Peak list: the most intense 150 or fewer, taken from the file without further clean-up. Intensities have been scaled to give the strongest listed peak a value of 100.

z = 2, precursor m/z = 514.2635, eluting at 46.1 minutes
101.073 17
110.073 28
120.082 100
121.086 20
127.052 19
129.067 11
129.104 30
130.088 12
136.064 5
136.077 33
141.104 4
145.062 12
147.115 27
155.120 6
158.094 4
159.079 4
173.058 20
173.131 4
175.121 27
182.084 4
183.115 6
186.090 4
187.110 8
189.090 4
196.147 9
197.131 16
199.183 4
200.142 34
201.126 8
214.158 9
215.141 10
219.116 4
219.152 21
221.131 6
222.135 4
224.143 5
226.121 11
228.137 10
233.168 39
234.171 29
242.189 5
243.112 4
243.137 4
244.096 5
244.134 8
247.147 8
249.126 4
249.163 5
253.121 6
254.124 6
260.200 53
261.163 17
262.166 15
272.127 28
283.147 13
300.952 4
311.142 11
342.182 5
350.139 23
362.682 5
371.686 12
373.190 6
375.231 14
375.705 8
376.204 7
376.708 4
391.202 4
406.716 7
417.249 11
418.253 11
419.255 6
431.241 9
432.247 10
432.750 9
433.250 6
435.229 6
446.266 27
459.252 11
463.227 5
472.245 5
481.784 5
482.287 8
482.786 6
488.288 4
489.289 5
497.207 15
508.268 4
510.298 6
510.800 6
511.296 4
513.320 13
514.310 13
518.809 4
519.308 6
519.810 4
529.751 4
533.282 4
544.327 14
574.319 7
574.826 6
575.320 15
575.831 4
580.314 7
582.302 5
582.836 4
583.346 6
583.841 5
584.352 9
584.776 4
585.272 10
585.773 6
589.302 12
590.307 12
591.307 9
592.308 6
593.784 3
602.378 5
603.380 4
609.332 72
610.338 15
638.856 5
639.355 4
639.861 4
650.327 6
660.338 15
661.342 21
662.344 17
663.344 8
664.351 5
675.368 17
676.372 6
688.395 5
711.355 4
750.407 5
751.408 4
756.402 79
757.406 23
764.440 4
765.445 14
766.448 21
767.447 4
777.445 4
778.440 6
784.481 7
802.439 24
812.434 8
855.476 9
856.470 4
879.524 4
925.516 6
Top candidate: GDVFYADLK (0.99)
PTMs: none | Molecular formula: C48H70N10O15 | Calculated monoisotopic mass: 1026.5022 Da | Intensity explained: 37% | Observed mass: 1026.512 Da | Stretches of unproven order: G1-D2
What each peak is: 120.082 -> imm(F); 121.086 -> imm(F) M+1; 129.104 -> y1-H2O; 130.088 -> y1-NH3; 136.077 -> imm(Y); 145.062 -> a2; 147.115 -> y1; 173.058 -> b2; 242.189 -> y2-H2O; 244.134 -> a3; 260.200 -> y2; 272.127 -> b3; 350.139 -> int(YAD); 375.231 -> y3; 446.266 -> y4; 463.227 -> int(YADL); 497.207 -> int(FYAD); 609.332 -> y5; 610.338 -> y5 M+1; 756.402 -> y6; 757.406 -> y6 M+1; 855.476 -> y7
Probable second peptide in the scan: QIIQDMHMLAQGR (3+, m/z 514.27): 175.121 -> y1; 431.241 -> y4; 544.327 -> y5; 675.368 -> y6; 812.434 -> y7

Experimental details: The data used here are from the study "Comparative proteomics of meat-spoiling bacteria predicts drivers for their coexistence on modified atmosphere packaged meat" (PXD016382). Recorded for this sample: material: bacterial cells; medium: meat simulation medium; time: exponential growth phase. Digested with trypsin. MS2 spectra: HCD, acquired on Q Exactive HF-X.